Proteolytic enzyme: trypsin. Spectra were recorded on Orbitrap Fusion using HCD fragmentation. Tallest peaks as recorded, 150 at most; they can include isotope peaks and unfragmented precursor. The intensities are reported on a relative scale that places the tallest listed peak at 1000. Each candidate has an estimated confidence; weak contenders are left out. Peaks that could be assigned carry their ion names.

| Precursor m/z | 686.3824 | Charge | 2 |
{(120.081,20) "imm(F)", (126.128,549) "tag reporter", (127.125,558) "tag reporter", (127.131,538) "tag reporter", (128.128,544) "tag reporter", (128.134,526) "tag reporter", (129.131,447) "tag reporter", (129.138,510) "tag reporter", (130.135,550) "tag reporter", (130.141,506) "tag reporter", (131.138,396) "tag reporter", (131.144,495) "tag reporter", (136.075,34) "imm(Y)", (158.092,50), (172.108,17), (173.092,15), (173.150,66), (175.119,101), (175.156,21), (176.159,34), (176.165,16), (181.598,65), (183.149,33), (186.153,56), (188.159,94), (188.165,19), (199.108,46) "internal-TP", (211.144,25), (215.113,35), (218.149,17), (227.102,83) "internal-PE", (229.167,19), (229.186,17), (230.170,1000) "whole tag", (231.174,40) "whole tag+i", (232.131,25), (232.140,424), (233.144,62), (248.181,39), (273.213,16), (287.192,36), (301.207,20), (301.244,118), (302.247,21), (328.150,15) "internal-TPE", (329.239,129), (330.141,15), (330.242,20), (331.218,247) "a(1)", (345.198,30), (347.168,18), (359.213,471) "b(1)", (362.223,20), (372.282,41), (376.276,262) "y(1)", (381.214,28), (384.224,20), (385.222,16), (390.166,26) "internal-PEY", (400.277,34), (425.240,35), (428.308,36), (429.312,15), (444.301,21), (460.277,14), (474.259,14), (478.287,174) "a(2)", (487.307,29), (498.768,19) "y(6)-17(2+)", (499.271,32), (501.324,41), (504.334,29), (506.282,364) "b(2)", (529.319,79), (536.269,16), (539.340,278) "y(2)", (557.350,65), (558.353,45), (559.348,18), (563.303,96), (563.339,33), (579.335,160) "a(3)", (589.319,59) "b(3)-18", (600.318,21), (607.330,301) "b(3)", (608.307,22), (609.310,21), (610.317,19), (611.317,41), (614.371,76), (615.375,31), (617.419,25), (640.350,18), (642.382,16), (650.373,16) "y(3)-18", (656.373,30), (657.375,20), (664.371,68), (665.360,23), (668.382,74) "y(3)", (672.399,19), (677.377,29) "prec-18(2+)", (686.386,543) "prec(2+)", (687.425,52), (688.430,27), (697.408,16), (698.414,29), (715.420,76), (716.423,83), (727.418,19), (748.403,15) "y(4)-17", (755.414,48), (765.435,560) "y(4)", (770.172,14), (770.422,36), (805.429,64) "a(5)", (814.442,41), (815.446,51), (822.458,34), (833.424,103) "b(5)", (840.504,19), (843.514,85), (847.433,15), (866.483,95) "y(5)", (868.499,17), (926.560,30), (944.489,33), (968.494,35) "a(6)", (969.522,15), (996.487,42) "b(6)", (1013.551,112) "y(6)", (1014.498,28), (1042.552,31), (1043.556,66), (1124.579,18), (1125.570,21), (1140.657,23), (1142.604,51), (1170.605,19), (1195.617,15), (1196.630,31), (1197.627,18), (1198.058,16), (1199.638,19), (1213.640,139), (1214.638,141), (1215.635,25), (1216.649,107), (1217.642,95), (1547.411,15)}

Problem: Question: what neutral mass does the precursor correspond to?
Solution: 1370.750 Da = 2 × (m/z − 1.00728).

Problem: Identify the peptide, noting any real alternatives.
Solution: (tmt)-EFTPEYK(tmt)
Estimated confidence: secure
Not ruled out: none